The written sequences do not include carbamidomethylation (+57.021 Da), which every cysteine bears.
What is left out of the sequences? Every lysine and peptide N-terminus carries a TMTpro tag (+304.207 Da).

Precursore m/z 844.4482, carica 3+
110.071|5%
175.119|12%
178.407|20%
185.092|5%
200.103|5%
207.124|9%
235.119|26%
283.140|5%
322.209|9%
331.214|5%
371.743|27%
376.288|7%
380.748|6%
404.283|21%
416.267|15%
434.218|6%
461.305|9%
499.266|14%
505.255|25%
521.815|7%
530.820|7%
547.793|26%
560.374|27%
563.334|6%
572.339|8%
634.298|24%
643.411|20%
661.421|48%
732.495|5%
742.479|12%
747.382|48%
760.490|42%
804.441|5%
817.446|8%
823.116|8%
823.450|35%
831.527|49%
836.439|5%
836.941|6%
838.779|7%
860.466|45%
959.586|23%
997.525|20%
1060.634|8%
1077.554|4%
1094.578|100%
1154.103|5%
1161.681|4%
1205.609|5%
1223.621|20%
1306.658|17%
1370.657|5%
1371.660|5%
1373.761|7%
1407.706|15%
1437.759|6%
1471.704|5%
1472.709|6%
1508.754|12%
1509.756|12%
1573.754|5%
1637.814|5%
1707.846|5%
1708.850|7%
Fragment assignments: {"y1 +R": 175.12, "y3 +CV": 434.22, "y4 +A": 505.26, "y5 +E": 634.30, "y6 +L": 747.38, "y7 +L": 860.47, "y8 +H": 997.53, "y8^2+": 499.27, "y9 +P": 1094.58, "y9^2+": 547.79, "y10 +E": 1223.62, "y11 +M[Oxidation]": 1370.66, "y12 +T": 1471.70, "b1 +V": 404.28, "b2 +G": 461.31, "b3 +V": 560.37, "b4 +T": 661.42, "b5 +V": 760.49, "b6 +A": 831.53, "b7 +Q": 959.59, "b8 +T": 1060.63, "b9 +T": 1161.68, "b11 +M[Oxidation]E": 1437.76, "b13^2+ +PH": 836.44, "y9-17": 1077.55, "y10-18": 1205.61, "y11-64": 1306.66, "y12-64": 1407.71, "y13-64": 1508.75, "y15-64": 1707.85, "b4-18": 643.41, "b5-18": 742.48, "b11-64": 1373.76, "a1": 376.29, "a5": 732.50, "p-64^3+": 823.12, "p-17^3+": 838.78, "AQ internal": 200.10, "PH-28 internal": 207.12, "PH internal": 235.12, "imm(H)": 110.07, "b13^2+ isotope": 836.94, "y11 isotope": 1371.66, "y12 isotope": 1472.71, "y13-64 isotope": 1509.76, "y15-64 isotope": 1708.85}
Putative IDs: {"VGVTVAQTTM[Oxidation]EPHLLEACVR": "very strong, 99%"}
Precursor mass error: +0.8 ppm | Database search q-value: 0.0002 | From protein: Glutamine--tRNA ligase (QARS1, P47897) | Residues: 539-558 | Species: Homo sapiens | Order not shown by the fragments: C18-V19

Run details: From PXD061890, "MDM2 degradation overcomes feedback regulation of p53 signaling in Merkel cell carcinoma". The sample under study is from Homo sapiens. Cleavage enzyme: trypsin. Which instrument and fragmentation? Orbitrap Fusion Lumos and HCD.